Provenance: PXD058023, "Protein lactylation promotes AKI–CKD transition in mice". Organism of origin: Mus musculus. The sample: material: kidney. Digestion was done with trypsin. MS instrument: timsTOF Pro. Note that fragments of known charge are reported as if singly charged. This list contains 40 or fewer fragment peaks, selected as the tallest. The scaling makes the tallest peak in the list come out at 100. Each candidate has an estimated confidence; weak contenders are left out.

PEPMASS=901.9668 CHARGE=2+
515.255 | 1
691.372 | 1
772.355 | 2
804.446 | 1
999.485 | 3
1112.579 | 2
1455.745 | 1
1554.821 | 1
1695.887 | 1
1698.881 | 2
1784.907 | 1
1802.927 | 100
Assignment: TFVEK(hib)LVQEQGSHSK [possible]
Ion assignments: 515.255 y5; 772.355 y7; 999.485 y9; 1112.579 y10; 1455.745 y12; 1554.821 y13; 691.372 b5; 804.446 b6; 1802.927 precursor